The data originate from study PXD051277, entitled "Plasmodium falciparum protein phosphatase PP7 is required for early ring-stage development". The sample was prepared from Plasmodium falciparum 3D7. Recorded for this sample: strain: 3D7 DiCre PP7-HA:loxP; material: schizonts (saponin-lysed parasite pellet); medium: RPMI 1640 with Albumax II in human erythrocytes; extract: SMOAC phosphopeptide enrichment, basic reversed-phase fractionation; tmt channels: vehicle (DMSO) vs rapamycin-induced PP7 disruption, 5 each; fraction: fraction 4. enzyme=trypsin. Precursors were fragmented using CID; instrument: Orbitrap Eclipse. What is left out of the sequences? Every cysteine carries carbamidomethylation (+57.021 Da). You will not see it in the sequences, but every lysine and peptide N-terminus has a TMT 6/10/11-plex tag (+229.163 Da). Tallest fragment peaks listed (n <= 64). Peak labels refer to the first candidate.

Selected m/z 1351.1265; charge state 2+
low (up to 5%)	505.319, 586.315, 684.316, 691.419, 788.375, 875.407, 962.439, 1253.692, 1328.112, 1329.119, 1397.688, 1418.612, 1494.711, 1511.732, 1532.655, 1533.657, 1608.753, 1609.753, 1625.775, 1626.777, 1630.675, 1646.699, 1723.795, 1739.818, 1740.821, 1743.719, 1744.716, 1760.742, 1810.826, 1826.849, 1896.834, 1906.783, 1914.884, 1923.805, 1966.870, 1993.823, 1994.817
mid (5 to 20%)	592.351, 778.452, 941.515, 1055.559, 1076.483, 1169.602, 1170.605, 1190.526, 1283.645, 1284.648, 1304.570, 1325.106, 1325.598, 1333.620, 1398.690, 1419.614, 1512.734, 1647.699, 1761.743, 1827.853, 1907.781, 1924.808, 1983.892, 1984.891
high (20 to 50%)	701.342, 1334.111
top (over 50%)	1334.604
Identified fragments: y2 +EK 505.319; y3 +S 592.351; y4 +V 691.419; y5 +S 778.452; y6 +Y 941.515; y7 +N 1055.559; y8 +N 1169.602; y9 +N 1283.645; y10 +N 1397.688; y11 +N 1511.732; y12 +N 1625.775; y13 +N 1739.818; y14 +S 1826.849; b3 +QNN 586.315; b4 +D 701.342; b5 +S 788.375; b6 +S 875.407; b7 +S 962.439; b8 +N 1076.483; b9 +N 1190.526; b10 +N 1304.570; b11 +N 1418.612; b12 +N 1532.655; b13 +N 1646.699; b14 +N 1760.742; b15 +Y 1923.805; y11-NH3 1494.711; y12-NH3 1608.753; y16-NH3 1983.892; b4-NH3 684.316; b14-NH3 1743.719; b15-NH3 1906.783; b16-NH3 1993.823; y8 13C 1170.605; y9 13C 1284.648; y10 13C 1398.690; b11 13C 1419.614; y11 13C 1512.734; b12 13C 1533.657; y12-NH3 13C 1609.753; y12 13C 1626.777; b13 13C 1647.699; y13 13C 1740.821; b14-NH3 13C 1744.716; b14 13C 1761.743; b15-NH3 13C 1907.781; y16-NH3 13C 1984.891; b16-NH3 13C 1994.817
Leading candidate: QNNDSSSNNNNNNNYSVSEK, probability 0.99
PTMs: only the fixed ones
Cleavages seen: 16 of 19
Species: Plasmodium falciparum
Residues the ladder does not order: Q1-N3, E19-K20